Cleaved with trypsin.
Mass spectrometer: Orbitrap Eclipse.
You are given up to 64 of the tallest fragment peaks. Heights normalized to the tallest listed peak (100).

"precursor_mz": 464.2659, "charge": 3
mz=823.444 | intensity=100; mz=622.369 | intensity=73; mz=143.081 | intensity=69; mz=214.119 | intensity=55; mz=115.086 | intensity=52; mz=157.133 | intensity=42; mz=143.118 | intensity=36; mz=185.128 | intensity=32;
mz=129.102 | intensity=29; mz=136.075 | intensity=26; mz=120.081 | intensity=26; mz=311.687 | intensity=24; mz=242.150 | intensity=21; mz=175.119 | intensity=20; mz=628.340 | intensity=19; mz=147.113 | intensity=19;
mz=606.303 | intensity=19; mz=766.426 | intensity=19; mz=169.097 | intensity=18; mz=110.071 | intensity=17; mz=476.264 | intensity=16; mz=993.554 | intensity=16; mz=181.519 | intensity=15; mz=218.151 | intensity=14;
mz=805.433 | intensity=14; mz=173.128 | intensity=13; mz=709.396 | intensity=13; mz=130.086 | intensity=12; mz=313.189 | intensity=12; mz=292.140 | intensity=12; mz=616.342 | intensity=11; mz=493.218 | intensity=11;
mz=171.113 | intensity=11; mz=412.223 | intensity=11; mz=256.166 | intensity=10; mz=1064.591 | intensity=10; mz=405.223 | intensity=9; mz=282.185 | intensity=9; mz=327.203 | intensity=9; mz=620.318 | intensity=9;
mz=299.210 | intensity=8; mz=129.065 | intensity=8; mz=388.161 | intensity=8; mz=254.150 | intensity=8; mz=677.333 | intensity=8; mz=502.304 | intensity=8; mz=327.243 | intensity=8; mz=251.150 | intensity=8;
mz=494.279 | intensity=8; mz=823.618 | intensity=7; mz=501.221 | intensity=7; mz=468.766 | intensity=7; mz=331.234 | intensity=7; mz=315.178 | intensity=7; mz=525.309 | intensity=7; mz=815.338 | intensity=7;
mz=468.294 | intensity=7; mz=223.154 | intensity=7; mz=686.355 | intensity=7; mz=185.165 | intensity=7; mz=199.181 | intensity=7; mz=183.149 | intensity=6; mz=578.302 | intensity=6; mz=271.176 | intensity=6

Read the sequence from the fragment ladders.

Given a precursor m/z of 464.2659 and a charge of 3+, the neutral mass equals 1389.776 Da.

y ladder, read from the C-terminal end, beginning with water plus a proton (19.018):
y1 147.113: +128.095 = K
y2 218.151: +71.038 = A
y3 331.234: +113.083 = L/I
y4 468.294: +137.060 = H
y5 525.309: +57.015 = G
y6 622.369: +97.060 = P
y7 709.396: +87.027 = S
y8 766.426: +57.030 = G
y9 823.444: +57.018 = G
y11 993.554: +170.110 = a gap (could be A + V, or G + L/I, in either order)
y12 1064.591: +71.037 = A
Subtract the last y ion from the whole peptide (MH+): 326.19 = a gap, left open

From a start of one proton (1.007), the b ions read from the N-terminal end:
b2 143.081: +142.074 = a mass that would fit A + A
b3 214.119: +71.038 = A
b4 327.203: +113.084 = L/I

Result: <142.074>ALA<170.110>GGSPGHLAK, incomplete where a mass is shown. L = Leu or Ile.

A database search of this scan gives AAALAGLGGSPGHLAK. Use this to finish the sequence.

Gap 142.074 -> AA (142.074)
Gap 170.110 -> GL (170.106)
Calculated mass 1389.773 Da; observed 1389.776 Da.

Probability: 0.99
Peak labels:
110.071  immonium H
115.086  a2
129.065  internal AG
129.102  y1-H2O
130.086  y1-NH3
143.081  b2
143.118  internal GL-CO
147.113  y1
157.133  internal AL-CO
171.113  internal GL
185.128  internal AL
214.119  b3
218.151  y2
223.154  internal HL-CO
242.150  internal LAG
251.150  internal HL
256.166  internal AAL
292.140  internal PGH
299.210  a4
311.687  y6²⁺
313.189  internal ALAG
327.203  b4
331.234  y3
405.223  internal PGHL
412.223  y9²⁺
468.294  y4
468.766  y10²⁺
476.264  internal PGHLA
525.309  y5
616.342  y14-NH3²⁺
622.369  y6
709.396  y7
766.426  y8
805.433  y9-H2O
823.444  y9
993.554  y11
1064.591  y12